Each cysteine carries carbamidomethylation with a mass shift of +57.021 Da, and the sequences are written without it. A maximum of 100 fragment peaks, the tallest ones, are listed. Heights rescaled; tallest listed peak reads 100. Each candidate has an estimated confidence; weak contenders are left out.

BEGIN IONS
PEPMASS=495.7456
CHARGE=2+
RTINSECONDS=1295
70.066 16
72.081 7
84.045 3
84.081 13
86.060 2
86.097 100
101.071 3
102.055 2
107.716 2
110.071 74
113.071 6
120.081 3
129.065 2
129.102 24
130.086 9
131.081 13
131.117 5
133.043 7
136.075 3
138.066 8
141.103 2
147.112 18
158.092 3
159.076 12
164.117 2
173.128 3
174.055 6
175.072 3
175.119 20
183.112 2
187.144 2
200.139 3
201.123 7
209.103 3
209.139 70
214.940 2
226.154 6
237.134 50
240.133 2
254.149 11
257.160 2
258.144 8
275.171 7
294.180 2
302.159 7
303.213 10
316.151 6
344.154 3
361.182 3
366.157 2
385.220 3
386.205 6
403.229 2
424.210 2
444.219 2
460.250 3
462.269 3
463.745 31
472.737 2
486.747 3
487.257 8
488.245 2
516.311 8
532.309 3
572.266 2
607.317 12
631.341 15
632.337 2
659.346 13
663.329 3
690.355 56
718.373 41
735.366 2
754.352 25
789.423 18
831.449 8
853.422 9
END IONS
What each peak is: 110.071 (Imm-H), 209.139 (a2), 690.355 (y6-64), 237.134 (b2), 463.745 (precursor-64(2+)), 754.352 (y6), 175.119 (y1), 789.423 (y7-64), 607.317 (y5), 853.422 (y7), 72.081 (Imm-V), 460.250 (y4), 84.045 (Imm-E-18), 361.182 (y3), 120.081 (Imm-F), 344.154 (y3-17), 158.092 (y1-17), 102.055 (Imm-E), 366.157 (b3-18)
Proposed sequence: HVM(+15.99)FVGER
Reliability: confident
Alternative assignments: nothing close
Formula: C43H67N13O12S; Calculated monoisotopic mass: 989.4753 Da; Explained intensity: 46%; Bonds covered: 6 of 7; Observed mass: 989.477 Da; Stretches of unproven order: G6-E7
Probably mixed in: GTISDIQQK (2+, m/z 495.27): 147.112 (y1), 159.076 (b2), 275.171 (y2), 403.229 (y3), 516.311 (y4), 631.341 (y5), 718.373 (y6), 831.449 (y7)

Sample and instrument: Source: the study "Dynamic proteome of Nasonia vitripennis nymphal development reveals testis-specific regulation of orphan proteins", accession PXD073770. The biological source of the sample is Nasonia vitripennis. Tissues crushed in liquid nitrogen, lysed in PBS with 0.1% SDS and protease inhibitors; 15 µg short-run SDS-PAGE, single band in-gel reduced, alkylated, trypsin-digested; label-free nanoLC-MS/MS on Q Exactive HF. Protein digestion was performed with trypsin. Spectra were acquired on Q Exactive HF.